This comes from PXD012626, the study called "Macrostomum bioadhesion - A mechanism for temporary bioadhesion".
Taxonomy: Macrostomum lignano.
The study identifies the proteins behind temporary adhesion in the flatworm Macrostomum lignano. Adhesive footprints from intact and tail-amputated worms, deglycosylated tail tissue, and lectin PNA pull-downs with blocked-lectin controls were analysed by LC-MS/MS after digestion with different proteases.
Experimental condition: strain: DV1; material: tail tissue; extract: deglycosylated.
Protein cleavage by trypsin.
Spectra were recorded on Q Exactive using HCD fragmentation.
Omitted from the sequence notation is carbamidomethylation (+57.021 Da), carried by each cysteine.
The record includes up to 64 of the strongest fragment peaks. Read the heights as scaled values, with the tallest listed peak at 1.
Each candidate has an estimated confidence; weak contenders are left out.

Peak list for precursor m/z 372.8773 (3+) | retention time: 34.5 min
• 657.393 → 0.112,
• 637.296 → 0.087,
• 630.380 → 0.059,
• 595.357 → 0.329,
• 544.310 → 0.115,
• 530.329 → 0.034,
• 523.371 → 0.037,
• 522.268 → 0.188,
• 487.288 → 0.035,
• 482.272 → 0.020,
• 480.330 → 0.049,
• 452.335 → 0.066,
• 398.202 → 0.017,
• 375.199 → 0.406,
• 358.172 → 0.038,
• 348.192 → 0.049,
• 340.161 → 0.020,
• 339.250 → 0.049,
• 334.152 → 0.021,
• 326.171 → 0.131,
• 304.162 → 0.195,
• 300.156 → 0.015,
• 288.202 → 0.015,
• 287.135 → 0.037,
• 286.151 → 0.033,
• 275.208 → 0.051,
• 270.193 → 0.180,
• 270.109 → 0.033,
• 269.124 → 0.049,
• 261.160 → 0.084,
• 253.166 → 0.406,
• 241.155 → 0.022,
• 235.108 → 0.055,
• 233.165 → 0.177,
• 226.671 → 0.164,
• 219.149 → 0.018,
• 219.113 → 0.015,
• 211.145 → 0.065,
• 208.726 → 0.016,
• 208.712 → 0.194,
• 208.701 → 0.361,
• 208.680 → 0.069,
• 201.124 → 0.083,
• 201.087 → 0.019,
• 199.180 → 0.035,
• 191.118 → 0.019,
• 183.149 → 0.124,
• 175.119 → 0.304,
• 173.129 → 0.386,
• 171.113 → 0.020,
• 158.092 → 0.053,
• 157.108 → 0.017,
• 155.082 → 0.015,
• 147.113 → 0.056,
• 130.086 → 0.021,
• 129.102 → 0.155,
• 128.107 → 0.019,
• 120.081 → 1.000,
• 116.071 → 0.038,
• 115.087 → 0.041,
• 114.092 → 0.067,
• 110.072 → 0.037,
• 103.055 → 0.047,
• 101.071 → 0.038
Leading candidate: LRPIDFAER
ID confidence: almost certain
Modified residues: none; Molecular formula: C50H81N15O14; Calculated mass: 1115.6087 Da; Precursor neutral mass: 1115.610 Da; Order not fixed by the main ion series: L1-R2, P3-I4
Peak labels: immonium F 120.081; y1-H2O 157.108; y1-NH3 158.092; y1 175.119; internal PI-CO 183.149; internal FA-CO 191.118; internal AE 201.087; internal PI 211.145; internal FA 219.113; b2-NH3 253.166; b2 270.193; y2-H2O 286.151; y2-NH3 287.135; y2 304.162; internal PID 326.171; a3 339.250; y3-NH3 358.172; y3 375.199; a4 452.335; b4 480.330; internal RPID 482.272; y4 522.268; b5 595.357; y5 637.296
Probably co-isolated: TVFLIGPDKK [z=3] - y1 147.113; b2 201.124; y2 275.208; b3 348.192; y4 487.288; y5 544.310; y6 657.393